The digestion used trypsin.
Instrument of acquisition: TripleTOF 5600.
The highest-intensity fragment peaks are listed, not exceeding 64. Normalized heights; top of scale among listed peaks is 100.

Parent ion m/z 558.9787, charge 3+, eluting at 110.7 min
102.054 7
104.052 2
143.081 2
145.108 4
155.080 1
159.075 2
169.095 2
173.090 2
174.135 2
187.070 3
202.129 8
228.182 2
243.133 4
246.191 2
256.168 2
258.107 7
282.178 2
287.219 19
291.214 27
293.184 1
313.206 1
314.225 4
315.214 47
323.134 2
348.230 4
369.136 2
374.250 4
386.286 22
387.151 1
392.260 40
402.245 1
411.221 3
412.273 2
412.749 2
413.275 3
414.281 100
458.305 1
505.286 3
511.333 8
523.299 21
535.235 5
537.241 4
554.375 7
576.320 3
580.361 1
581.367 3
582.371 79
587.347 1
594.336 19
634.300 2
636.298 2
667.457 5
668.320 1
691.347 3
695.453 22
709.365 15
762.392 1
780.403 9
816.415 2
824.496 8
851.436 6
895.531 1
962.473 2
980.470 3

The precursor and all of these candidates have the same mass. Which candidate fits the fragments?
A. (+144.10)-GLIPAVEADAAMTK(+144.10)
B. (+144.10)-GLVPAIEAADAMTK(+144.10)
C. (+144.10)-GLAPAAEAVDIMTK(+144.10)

The peptide is (+144.10)-GLVPAIEAADAMTK(+144.10) (B).

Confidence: 0.99
Identified fragments: 291.214 is y1, 392.260 is y2, 523.299 is y3, 594.336 is y4, 709.365 is y5, 780.403 is y6, 851.436 is y7, 980.470 is y8, 202.129 is b1, 315.214 is b2, 414.281 is b3, 511.333 is b4, 582.371 is b5, 695.453 is b6, 824.496 is b7, 895.531 is b8, 374.250 is y2-H2O, 505.286 is y3-H2O, 576.320 is y4-H2O, 691.347 is y5-H2O, 762.392 is y6-H2O, 962.473 is y8-H2O, 174.135 is a1, 287.219 is a2, 386.286 is a3, 554.375 is a5, 667.457 is a6, 143.081 is internal AA, 159.075 is internal AD-CO, 169.095 is internal PA, 187.070 is internal AD, 243.133 is internal IE, 258.107 is internal AAD, 282.178 is internal PAI, 387.151 is internal EAAD, 411.221 is internal PAIE, 102.054 is Imm-E, 104.052 is Imm-M, 145.108 is cleaved tag